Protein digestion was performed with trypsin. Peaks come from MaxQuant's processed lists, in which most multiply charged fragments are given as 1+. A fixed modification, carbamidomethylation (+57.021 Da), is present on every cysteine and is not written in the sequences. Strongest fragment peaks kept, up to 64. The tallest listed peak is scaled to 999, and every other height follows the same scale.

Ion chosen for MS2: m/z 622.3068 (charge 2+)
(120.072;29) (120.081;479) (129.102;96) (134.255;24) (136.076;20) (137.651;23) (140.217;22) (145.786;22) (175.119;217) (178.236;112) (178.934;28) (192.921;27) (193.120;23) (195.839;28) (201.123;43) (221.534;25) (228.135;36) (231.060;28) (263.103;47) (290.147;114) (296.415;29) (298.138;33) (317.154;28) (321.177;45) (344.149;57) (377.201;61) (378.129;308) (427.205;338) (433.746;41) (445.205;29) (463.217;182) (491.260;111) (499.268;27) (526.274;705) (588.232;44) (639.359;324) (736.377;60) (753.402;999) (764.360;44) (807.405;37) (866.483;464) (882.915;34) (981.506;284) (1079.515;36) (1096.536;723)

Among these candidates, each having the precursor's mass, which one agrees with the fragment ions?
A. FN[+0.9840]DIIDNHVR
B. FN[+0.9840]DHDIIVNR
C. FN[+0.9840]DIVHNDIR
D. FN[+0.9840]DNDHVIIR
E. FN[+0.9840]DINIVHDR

Pick E, FN[+0.9840]DINIVHDR. Series b and y, matched ions: 10 for A, 8 for B, 10 for C, 8 for D and 14 for E.

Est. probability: 0.99
Interpreted peaks: 120.081 imm F, 175.119 y1, 228.135 IN internal, 231.060 N[+0.9840]D internal, 263.103 b2, 290.147 y2, 344.149 N[+0.9840]DI internal, 377.201 y6++, 378.129 b3, 427.205 y3, 433.746 y7++, 491.260 y8++, 526.274 y4, 588.232 b5-NH3, 639.359 y5, 736.377 y6-NH3, 753.402 y6, 866.483 y7, 981.506 y8, 1079.515 y9-NH3, 1096.536 y9